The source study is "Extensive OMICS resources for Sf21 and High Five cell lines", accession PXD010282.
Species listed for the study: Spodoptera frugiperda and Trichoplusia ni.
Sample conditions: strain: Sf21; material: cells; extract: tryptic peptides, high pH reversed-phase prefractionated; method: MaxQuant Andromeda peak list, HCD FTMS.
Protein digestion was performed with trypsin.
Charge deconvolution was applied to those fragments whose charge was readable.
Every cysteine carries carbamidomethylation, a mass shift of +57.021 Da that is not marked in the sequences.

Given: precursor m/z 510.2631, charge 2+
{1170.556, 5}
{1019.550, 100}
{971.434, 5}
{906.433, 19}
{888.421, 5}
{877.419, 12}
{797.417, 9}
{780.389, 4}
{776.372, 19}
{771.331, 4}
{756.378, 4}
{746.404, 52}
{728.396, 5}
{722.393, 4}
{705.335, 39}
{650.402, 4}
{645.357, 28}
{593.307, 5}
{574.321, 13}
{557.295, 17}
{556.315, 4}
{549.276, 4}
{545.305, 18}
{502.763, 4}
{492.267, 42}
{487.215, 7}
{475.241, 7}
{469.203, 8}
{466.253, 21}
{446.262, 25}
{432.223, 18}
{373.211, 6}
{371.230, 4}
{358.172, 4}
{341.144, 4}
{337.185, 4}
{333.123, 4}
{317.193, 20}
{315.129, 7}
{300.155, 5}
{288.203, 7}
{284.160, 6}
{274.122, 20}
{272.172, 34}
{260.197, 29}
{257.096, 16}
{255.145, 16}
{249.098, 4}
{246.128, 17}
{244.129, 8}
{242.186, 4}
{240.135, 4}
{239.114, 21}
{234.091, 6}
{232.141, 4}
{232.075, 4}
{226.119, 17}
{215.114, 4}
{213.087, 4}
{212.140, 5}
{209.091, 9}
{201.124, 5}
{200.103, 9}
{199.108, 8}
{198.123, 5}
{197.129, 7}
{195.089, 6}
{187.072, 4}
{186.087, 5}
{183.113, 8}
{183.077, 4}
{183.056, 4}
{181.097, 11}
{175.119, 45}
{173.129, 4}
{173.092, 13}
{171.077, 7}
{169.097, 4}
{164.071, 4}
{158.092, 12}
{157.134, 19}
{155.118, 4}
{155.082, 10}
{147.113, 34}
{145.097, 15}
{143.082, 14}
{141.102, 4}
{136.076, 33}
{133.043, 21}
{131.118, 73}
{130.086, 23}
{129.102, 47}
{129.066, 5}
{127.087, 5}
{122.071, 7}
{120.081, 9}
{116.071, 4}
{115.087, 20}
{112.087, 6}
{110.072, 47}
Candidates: {"LCTAQGELK": "confident"}
Modified residues: only the fixed ones
Molecular formula: C42H74N12O15S
Monoisotopic mass: 1018.5117 Da
Share of listed intensity explained: 28%
Bond coverage: 7 of 8
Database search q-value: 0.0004
Precursor neutral mass: 1018.512 Da
Fragment ions:
- y1-18, 129.102
- y1-17, 130.086
- Imm-C(cam), 133.043
- y1, 147.113
- y2-18, 242.186
- a2, 246.128
- y2, 260.197
- b2, 274.122
- internal GEL, 300.155
- internal QGE, 315.129
- internal CTA, 333.123
- internal TAQG, 358.172
- y3-18, 371.230
- y4, 446.262
- y5-18, 556.315
- y5-17, 557.295
- y5, 574.321
- y6, 645.357
- y7-18, 728.396
- y7, 746.404
- y8-18, 888.421
- y8, 906.433